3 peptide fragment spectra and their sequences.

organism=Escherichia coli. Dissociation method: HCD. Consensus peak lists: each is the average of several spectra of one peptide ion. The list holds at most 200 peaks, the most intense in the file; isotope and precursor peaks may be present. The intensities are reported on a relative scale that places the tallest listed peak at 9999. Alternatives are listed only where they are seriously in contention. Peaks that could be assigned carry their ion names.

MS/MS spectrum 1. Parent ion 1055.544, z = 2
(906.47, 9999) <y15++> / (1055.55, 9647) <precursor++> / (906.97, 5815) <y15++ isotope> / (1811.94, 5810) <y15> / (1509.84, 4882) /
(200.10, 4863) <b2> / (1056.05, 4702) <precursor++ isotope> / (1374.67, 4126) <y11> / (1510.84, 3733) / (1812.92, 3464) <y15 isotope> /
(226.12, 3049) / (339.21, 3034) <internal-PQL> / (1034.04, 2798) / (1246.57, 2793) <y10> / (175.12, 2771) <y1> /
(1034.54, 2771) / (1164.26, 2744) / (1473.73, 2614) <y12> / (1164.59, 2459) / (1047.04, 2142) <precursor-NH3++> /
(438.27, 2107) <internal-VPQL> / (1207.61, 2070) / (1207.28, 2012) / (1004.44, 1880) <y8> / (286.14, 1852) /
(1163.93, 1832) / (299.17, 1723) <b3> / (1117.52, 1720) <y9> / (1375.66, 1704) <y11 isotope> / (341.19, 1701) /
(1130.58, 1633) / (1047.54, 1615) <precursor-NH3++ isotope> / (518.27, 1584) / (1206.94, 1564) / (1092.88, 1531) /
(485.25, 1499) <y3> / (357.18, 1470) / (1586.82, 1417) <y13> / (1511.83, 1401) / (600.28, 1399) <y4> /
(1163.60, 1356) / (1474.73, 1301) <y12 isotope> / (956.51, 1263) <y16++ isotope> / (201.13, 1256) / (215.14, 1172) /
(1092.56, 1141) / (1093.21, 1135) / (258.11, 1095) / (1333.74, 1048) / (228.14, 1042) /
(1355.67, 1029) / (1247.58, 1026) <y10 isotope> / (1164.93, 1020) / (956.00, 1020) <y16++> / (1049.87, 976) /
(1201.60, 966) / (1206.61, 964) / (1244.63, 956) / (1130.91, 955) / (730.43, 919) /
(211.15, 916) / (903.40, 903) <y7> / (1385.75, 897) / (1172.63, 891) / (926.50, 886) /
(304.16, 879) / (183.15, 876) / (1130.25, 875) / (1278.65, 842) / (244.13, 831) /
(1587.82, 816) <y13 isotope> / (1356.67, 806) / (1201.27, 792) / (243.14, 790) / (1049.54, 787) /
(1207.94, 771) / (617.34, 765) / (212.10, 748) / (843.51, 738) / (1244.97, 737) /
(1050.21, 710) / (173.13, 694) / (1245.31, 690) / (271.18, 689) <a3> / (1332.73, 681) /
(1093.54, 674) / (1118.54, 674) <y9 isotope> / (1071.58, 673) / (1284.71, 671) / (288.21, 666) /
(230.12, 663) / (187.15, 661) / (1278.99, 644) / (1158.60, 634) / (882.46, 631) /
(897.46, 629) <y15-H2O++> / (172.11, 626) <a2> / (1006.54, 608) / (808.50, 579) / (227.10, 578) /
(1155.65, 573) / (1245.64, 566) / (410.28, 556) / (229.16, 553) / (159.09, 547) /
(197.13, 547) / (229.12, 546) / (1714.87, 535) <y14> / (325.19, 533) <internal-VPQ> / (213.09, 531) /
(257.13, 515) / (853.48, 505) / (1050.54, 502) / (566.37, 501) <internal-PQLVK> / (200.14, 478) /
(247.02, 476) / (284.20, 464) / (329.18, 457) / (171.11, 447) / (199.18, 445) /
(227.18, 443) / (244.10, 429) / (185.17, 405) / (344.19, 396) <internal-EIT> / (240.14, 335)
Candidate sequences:
1) (carb)-GVVPQLVKEITSTDDFYR | confident
Matched intensity: 48%

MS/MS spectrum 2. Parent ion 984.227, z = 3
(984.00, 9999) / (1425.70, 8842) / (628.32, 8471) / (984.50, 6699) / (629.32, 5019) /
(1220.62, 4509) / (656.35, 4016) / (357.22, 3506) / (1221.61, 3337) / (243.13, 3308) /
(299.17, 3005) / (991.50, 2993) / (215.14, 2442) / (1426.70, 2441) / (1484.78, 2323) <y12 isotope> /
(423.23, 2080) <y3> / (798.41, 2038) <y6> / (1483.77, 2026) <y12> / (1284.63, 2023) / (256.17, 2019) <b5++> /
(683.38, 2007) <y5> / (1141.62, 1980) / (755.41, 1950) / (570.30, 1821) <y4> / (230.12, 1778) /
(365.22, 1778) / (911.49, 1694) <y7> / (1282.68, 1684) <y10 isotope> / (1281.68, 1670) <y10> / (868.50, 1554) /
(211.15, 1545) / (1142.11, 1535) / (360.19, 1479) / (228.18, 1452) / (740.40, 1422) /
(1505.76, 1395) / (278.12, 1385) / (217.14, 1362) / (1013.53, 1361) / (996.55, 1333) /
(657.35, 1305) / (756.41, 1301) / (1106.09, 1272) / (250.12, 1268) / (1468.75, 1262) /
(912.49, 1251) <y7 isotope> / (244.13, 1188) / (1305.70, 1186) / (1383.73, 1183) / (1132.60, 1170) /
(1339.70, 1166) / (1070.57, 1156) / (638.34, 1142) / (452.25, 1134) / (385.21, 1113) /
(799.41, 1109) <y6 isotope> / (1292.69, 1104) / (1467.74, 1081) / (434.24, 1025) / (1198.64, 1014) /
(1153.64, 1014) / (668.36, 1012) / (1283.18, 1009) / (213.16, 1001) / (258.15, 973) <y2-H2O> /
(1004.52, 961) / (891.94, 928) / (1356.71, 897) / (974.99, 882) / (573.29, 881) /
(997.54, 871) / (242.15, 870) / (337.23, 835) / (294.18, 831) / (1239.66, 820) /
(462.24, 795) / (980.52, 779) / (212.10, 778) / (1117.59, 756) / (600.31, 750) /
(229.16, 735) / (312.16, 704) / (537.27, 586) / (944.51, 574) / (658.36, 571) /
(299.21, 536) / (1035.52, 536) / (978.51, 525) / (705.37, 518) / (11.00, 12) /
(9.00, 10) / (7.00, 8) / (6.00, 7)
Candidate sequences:
1) KLPATIILRALNYTTEQILDLFFEK | fairly confident
Matched intensity: 14%

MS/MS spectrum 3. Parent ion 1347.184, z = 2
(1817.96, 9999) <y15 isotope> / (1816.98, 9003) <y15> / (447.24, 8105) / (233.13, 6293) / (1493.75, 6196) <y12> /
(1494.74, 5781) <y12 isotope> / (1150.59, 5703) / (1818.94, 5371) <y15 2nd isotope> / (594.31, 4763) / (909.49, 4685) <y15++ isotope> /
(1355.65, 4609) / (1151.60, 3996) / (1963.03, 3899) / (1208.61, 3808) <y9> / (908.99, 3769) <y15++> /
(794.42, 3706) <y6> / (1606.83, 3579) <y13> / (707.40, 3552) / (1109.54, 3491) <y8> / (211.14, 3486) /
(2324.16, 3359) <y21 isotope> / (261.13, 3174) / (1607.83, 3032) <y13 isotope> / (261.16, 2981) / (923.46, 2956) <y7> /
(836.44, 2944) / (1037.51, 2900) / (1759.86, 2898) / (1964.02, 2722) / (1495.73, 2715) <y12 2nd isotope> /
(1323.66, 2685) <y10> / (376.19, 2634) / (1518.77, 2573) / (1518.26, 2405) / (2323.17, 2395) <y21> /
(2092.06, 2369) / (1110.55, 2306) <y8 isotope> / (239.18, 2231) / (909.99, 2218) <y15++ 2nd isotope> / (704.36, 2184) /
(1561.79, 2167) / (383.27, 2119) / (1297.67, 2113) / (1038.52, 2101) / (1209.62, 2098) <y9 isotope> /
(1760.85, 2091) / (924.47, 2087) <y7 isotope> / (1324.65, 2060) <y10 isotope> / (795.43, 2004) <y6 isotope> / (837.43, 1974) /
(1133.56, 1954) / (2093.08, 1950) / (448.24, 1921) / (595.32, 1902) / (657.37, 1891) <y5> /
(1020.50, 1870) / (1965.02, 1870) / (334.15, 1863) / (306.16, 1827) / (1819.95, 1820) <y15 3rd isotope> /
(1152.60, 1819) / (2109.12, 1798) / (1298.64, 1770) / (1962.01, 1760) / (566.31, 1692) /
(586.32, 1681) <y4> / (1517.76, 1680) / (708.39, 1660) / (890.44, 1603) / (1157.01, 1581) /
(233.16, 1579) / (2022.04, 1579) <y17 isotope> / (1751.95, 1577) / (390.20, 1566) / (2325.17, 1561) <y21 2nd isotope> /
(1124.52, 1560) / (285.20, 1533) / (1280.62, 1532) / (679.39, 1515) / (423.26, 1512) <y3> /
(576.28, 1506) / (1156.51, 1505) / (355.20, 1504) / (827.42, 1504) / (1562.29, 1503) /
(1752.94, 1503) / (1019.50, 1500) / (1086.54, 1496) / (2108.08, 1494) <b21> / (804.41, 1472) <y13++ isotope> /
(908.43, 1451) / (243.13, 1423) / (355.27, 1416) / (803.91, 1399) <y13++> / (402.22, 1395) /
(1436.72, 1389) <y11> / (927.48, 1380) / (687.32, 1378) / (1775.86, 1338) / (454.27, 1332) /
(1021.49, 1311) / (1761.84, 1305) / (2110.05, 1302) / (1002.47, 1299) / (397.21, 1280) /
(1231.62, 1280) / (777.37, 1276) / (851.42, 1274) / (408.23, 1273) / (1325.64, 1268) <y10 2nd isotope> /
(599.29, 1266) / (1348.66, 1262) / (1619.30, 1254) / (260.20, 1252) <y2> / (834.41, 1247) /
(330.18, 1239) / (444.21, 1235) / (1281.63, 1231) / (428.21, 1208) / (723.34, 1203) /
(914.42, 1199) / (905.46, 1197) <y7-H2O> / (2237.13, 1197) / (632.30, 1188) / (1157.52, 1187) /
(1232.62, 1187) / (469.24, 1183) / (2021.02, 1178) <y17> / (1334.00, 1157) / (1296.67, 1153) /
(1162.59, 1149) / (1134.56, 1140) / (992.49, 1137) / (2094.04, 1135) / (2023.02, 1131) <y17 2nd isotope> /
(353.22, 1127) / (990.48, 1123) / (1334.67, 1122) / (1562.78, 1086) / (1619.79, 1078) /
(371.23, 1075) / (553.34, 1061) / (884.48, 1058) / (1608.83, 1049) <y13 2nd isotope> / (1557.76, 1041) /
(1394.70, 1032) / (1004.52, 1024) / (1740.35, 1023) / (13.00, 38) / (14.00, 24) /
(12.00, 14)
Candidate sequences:
1) GEAISGASGFPILGLDVWEHAYYLK | confident
Matched intensity: 36%